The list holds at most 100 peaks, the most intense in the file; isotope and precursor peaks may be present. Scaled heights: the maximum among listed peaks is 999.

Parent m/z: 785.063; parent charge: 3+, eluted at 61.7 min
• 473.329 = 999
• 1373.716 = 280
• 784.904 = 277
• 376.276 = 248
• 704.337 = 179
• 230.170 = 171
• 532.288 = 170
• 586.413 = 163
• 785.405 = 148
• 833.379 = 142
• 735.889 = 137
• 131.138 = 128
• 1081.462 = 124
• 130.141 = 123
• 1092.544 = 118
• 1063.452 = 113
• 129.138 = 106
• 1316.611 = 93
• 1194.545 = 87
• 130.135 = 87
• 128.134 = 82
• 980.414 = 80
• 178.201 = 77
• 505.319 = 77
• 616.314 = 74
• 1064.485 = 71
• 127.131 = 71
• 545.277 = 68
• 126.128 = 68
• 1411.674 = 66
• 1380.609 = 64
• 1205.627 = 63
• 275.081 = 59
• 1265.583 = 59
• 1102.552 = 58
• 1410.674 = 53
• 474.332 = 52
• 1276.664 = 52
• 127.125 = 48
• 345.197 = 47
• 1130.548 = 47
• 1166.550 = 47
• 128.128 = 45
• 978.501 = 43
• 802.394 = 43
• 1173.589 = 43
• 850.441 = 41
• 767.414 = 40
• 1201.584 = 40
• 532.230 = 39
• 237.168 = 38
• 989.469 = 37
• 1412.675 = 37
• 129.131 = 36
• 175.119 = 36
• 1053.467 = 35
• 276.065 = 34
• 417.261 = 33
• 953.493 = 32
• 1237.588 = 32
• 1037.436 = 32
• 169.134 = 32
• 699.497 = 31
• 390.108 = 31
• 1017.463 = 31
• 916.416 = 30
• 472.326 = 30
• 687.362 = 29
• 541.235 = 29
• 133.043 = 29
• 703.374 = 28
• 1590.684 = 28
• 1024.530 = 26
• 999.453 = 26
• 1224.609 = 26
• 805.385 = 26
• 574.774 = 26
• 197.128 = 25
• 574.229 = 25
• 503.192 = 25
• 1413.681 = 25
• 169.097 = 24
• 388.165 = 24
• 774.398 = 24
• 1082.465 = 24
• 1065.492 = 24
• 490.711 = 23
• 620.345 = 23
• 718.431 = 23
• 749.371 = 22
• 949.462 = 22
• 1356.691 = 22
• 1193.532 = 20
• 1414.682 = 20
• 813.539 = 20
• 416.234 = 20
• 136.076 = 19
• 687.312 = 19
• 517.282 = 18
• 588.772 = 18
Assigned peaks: 376.276 y1, 473.329 y2, 237.168 y2^2, 586.413 y3, 699.497 y4, 813.539 y5, 417.261 b3, 532.288 b4, 704.337 b6, 833.379 b7, 980.414 b8, 490.711 b8^2, 1081.462 b9, 541.235 b9^2, 1194.545 b10, 1265.583 b11, 1380.609 b12, 687.312 b6-NH3, 916.416 b8-CH4SO, 1017.463 b9-CH4SO, 1063.452 b9-H2O, 532.230 b9-H2O^2, 1130.548 b10-CH4SO, 588.772 b10-H2O^2, 1201.584 b11-CH4SO, 1316.611 b12-CH4SO, 1590.684 b14-CH4SO, 805.385 a7, 1053.467 a9, 1166.550 a10, 1237.588 a11, 275.081 internal-C[Carbamidomethyl]N, 276.065 internal-DC[Carbamidomethyl], 388.165 internal-C[Carbamidomethyl]NL, 390.108 internal-DC[Carbamidomethyl]N, 503.192 internal-DC[Carbamidomethyl]NL, 133.043 C(cam) immonium, 230.170 tag ion, 126.128 reporter ion, 127.125 reporter ion, 127.131 reporter ion, 128.128 reporter ion, 128.134 reporter ion, 129.131 reporter ion, 129.138 reporter ion, 130.135 reporter ion, 130.141 reporter ion, 131.138 reporter ion, 474.332 y2 M+1, 1082.465 b9 M+1
Interpretation: RFLDGDEM[Oxidation]TLADC[Carbamidomethyl]NLLPK[TMT6plex]
Confidence: 0.99
Elemental formula: C98[13C]4H166N25[15N]O33S2; Calculated monoisotopic mass: 2352.1657 Da; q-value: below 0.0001; Protein match: Chloride intracellular channel protein 4 (Clic4, Q9QYB1); Taxon: Mus musculus; Precursor neutral mass: 2352.167 Da; Order taken from the database: R1-L3, G5-D6

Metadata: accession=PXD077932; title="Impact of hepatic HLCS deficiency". The biological material was derived from Mus musculus. Sample details: run type: fraction series; material: liver; genotype: Hlcs floxed; time: 24 h fasted; tmt mix: eGFP-injected control and iCre-injected Hlcs liver knockout; fraction: 16. Proteins were digested with trypsin. Mass spectrometer Orbitrap Fusion Lumos, fragmentation HCD.